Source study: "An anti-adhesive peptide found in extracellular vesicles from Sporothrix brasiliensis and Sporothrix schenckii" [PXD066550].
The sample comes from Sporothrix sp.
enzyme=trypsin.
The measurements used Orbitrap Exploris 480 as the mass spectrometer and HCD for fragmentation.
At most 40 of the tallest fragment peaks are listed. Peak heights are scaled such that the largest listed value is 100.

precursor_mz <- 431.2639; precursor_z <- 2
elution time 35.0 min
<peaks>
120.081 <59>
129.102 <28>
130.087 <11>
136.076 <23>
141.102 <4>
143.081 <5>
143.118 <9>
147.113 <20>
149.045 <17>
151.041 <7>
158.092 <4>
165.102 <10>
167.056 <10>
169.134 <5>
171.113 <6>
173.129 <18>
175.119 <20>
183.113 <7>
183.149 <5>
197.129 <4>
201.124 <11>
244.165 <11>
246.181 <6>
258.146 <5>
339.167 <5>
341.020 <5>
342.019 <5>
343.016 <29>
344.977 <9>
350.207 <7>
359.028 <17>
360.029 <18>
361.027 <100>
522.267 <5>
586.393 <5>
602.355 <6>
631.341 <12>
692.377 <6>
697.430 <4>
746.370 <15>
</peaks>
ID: FQQVIVK (confidence 0.90)
PTMs: none; Chemical formula: C41H68N10O10; Matched intensity: 24%; Bond coverage: 3 of 6; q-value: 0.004; Measured neutral mass: 860.513 Da
Ions assigned:
- 147.11: y1
- 246.18: y2
- 586.39: y5
- 129.10: y1-H2O
- 130.09: y1-NH3
- 697.43: y6-NH3
- 120.08: immonium F